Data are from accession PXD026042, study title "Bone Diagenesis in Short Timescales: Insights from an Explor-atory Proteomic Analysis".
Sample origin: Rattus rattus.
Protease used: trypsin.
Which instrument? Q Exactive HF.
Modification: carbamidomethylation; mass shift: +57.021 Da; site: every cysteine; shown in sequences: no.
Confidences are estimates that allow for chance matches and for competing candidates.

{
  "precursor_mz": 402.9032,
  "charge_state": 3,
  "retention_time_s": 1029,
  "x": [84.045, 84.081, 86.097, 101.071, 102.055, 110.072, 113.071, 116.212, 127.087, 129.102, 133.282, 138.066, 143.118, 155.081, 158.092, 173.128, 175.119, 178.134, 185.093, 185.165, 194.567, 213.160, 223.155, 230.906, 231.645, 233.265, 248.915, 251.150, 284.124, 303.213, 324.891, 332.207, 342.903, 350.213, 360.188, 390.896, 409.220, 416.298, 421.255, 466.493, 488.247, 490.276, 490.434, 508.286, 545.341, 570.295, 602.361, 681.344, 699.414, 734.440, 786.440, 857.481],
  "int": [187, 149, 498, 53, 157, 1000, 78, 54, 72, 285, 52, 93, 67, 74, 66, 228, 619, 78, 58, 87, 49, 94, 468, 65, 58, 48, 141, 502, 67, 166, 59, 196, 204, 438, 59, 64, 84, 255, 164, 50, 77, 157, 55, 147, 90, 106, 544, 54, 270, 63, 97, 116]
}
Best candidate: HLVASPGEIKR
Estimated probability: 0.99
Mods: none
Monoisotopic mass: 1205.6881 Da
Share of listed intensity explained: 75%
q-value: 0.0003
Source protein: Apolipoprotein N (Apon, A6KSB3)
Protein positions: 133-143
Observed mass: 1205.688 Da
What each peak is:
  110.072 imm. H
  175.119 y1
  602.361 y5
  251.150 b2
  86.097 imm. L/I
  223.155 a2
  350.213 b3
  699.414 y6
  416.298 y3
  332.207 b3-H2O
  84.045 imm. E-H2O
  303.213 y2
  421.255 b4
  102.055 imm. E
  490.276 b5-H2O
  84.081 imm. K-NH3
  508.286 b5
  857.481 y8
  786.440 y7
  213.160 int LV
  545.341 y4
  185.165 int LV-CO
  155.081 int PG
  127.087 int PG-CO
  284.124 int PGE
  158.092 y1-NH3
  185.093 int SP